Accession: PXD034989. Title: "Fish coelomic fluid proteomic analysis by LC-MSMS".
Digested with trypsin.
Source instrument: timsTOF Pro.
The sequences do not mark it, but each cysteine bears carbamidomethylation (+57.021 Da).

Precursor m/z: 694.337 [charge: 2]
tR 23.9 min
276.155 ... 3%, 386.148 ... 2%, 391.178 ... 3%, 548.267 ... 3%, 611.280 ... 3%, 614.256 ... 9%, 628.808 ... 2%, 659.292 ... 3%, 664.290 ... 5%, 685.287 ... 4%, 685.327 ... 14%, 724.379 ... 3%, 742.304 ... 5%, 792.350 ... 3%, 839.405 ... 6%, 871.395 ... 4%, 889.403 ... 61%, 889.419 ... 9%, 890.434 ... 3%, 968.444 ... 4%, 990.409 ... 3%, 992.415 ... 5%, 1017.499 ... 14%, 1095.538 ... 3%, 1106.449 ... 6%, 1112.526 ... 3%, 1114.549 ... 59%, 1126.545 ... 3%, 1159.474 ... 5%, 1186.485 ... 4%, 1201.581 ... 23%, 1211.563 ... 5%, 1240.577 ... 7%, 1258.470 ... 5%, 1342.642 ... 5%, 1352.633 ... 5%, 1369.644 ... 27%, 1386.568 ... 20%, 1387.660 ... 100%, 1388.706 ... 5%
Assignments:
- 276.155: y2
- 391.178: y3
- 664.290: y5
- 792.350: y6
- 889.403: y7
- 1017.499: y8
- 1114.549: y9
- 1201.581: y10
- 724.379: b6
- 1112.526: b9
- 871.395: y7-H2O
- 685.327: prec-H2O²⁺
- 1387.660: prec
- 386.148: int(PQC)
- 614.256: int(PQCID)
Suggested sequence: WSPKPQCIDEK (secure)
Modifications: only the fixed ones
Molecular formula: C61H94N16O19S
Matched intensity: 67%
Cleavages seen: 8 of 10
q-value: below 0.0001
Observed mass: 1386.659 Da
Residues whose order the peaks leave open: C7-I8, E10-K11